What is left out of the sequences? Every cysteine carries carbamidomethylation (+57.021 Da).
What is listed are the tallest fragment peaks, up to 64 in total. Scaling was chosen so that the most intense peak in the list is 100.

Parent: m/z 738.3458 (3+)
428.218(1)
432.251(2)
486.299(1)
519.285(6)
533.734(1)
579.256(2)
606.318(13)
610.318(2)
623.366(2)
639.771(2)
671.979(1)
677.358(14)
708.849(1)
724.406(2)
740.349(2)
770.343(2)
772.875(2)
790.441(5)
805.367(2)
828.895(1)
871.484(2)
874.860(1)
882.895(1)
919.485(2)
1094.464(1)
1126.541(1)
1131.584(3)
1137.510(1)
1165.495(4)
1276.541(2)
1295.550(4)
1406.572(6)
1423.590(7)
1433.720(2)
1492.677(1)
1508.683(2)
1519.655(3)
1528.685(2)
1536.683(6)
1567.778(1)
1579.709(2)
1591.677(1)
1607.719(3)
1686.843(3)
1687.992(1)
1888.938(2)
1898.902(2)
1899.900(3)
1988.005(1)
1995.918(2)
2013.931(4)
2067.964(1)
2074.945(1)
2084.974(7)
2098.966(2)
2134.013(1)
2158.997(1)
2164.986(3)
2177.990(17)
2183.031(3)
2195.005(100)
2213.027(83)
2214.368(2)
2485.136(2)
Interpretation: QADLEKEELAEELASSLSGR with a calcium ion in place of two protons (+37.947 Da); the site is not settled
Est. probability: 0.90
Observed mass: 2212.016 Da
Fragment assignments: 432.251: y4, 519.285: y5 +S, 606.318: y6 +S, 677.358: y7 +A, 790.441: y8 +L, 919.485: y9 +E, 1528.685: y14, 828.895: y15^2 +K, 1898.902: y17 +LE, 2013.931: y18 +D, 671.979: y18^3, 2084.974: y19 +A, 428.218: b4, 1094.464: b9, 1165.495: b10 +A, 1423.590: b12 +EE, 1536.683: b13 +L, 1607.719: b14 +A, 1995.918: y18-H2O, 2067.964: y19-NH3, 1276.541: b11-H2O, 1406.572: b12-NH3, 1519.655: b13-NH3, 882.895: b16-NH3^2, 1137.510: a10, 1508.683: a13, 1579.709: a14, 2213.027: precursor, 1899.900: y17+i

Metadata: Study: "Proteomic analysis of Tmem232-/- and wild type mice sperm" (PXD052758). Source organism: Mus musculus. Conditions of this sample: material: sperm from caudal epididymis; time: 8 weeks old; multiplexed genotypes: Tmem232 knockout and wild type. For digestion, trypsin was used. The mass spectrometer used for acquisition was timsTOF Pro. Fragment m/z values are singly charged equivalents where a charge could be assigned, and as recorded otherwise.